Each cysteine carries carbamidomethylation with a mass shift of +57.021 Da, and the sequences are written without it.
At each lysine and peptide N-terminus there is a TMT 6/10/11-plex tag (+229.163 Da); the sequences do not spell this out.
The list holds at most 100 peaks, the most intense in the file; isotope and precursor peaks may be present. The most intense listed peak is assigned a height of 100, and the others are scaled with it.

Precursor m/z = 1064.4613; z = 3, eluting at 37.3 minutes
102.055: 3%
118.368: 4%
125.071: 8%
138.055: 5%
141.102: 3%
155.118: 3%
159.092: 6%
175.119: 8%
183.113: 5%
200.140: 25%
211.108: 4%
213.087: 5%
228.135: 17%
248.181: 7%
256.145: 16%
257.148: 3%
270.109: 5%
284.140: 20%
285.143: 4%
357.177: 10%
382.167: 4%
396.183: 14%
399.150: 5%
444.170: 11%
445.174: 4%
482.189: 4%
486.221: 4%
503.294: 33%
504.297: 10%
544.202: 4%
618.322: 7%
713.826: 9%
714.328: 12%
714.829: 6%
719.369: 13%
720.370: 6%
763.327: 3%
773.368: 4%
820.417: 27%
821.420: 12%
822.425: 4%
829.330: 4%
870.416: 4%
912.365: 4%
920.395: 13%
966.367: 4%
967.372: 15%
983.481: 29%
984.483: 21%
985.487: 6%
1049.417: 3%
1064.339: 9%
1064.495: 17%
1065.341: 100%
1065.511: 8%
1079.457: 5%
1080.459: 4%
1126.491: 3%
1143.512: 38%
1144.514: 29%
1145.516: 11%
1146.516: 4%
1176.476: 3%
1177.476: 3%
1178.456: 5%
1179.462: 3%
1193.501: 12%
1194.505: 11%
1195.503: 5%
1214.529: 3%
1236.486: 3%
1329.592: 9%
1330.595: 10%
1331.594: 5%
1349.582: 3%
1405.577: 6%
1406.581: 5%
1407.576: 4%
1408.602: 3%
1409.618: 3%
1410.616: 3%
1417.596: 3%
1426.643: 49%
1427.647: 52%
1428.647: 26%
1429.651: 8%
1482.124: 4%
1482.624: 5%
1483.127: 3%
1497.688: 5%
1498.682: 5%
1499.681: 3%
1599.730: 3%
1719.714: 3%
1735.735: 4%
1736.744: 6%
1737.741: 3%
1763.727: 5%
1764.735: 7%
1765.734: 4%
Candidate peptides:
* EENYCRNPDGETAPWCYTTDSQLR 90%
Modified residues: only the fixed ones | Theoretical neutral mass: 3190.3923 Da | Matched intensity: 51% | Cleavages seen: 10 of 23 | Taxon: Mus musculus | Observed mass: 3190.362 Da | Cleavage: one end was not made by the enzyme
Peak annotations: y11+ 13C (1427.647) | y11+ (1426.643) | y9+ (1143.512) | y4+ (503.294) | y8+ (983.481) | y9+ 13C (1144.514) | y7+ (820.417) | y11+ 13C2 (1428.647) | y8+ 13C (984.483) | y6+ (719.369) | y7+ 13C (821.420) | y11++ 13C (714.328) | PWC internal (444.170) | y9+ 13C2 (1145.516) | y10+ 13C (1330.595) | y4+ 13C (504.297) | y11++ (713.826) | y10+ (1329.592) | y11+ 13C3 (1429.651) | y1+ (175.119) | y5+ (618.322) | y11++ 13C2 (714.829) | y6+ 13C (720.370) | y8+ 13C2 (985.487) | immonium W (159.092) | y12+ 13C (1498.682) | y10+ 13C2 (1331.594) | PDGE internal (399.150) | PDG internal (270.109) | y12+ (1497.688) | PWC internal 13C (445.174) | y9+ 13C3 (1146.516) | y7+ 13C2 (822.425) | y11-NH3+ (1409.618) | y12+ 13C2 (1499.681) | immonium E (102.055) | y23-NH3++ (1408.602) | y9-NH3+ (1126.491) | y11-NH3+ 13C (1410.616)

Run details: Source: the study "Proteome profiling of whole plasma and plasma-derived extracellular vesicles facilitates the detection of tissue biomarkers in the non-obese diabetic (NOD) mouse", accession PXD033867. Source species: Mus musculus. The sample: strain: NOD; fraction: HiRIEF fraction 02. The proteins were cleaved with trypsin. Mass spectrometer Q Exactive HF, fragmentation HCD.